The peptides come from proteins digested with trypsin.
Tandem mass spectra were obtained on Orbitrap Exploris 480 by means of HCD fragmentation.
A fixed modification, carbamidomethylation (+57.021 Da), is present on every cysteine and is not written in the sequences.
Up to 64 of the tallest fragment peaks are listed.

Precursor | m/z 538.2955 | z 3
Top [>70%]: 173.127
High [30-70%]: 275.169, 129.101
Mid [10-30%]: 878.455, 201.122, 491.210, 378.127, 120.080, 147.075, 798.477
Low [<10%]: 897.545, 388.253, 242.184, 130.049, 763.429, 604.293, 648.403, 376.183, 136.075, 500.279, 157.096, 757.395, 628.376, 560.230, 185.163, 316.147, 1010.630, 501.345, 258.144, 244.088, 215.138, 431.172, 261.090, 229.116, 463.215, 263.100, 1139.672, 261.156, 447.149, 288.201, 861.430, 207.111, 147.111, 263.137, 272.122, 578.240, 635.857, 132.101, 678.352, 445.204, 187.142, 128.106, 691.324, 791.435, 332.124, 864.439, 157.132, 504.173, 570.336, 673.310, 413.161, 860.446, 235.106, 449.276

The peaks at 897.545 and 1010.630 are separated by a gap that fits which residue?
Gap 113.085: leucine or isoleucine (L/I), residue mass 113.084.

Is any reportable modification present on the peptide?
No, there is none to report.

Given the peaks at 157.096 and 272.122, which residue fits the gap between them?
The gap equals 115.026 and corresponds to aspartate (D), which has a residue mass of 115.027.

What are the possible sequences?
VGDAMEIVGIKPDRL
Estimated probability: 99%

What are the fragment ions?
132.101 y1 +L
288.201 y2 +R
500.279 y4 +PD
628.376 y5 +K
798.477 y7 +GI
897.545 y8 +V
449.276 y8++
1010.630 y9 +I
1139.672 y10 +E
570.336 y10++
635.857 y11++ +M
757.395 y14++ +GDA
157.096 b2 +VG
272.122 b3 +D
129.101 a2

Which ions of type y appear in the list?
y1, y2, y4, y5, y7, y8, y9, y10, y11 and y14.